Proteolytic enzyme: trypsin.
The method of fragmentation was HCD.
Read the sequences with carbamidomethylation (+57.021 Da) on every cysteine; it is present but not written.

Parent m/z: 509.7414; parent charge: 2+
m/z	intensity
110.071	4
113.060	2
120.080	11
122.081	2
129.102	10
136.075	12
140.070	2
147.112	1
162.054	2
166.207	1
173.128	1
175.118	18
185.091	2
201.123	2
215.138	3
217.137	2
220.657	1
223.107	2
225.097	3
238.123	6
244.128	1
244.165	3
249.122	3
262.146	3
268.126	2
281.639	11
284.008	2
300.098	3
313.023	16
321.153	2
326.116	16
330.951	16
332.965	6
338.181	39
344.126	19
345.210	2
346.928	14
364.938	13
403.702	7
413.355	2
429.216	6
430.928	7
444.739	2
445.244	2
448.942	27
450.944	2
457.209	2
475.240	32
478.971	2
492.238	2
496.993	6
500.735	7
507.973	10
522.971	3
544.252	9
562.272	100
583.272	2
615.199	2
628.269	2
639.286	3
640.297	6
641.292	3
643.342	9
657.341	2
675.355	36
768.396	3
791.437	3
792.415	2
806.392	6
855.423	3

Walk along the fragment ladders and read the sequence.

A neutral mass of 1017.468 Da follows from the precursor at m/z 509.7414 with charge 2+.

y series, C-terminal end first, starting from the mass of water plus a proton (19.018):
y1 175.118: +156.100 = R
y2 338.181: +163.063 = Y
y3 475.240: +137.059 = H
y4 562.272: +87.032 = S
y5 675.355: +113.083 = L/I
y6 806.392: +131.037 = M
Whole peptide (MH+) minus the last y ion: 212.08 = perhaps D + P (order unknown)

The b-ion series, read from the N-terminus, with a start of 1.007 (one proton):
b ion 344.126: +343.119 = a gap that this step does not resolve
b ion 457.209: +113.083 = L/I

That gives {212.08}MLSHYR; these steps do not settle the rest. Leu and Ile weigh the same, so both are written L.

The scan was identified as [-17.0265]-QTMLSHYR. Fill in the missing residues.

212.08 = [-17.0265]-QT (calculated 212.080)
Total: 1017.470 Da calculated, 1017.468 Da from the precursor.

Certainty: very strong
Interpreted peaks:
110.071 → imm H
136.075 → imm Y
173.128 → internal-LS-28
175.118 → y(1)
185.091 → a(2)
201.123 → internal-LS
225.097 → internal-SH
281.639 → y(4)^2
321.153 → y(2)-17
326.116 → b(3)-18
338.181 → y(2)
344.126 → b(3)
403.702 → y(6)^2
429.216 → a(4)
457.209 → b(4)
475.240 → y(3)
500.735 → parent-18^2
562.272 → y(4)
657.341 → y(5)-18
675.355 → y(5)
806.392 → y(6)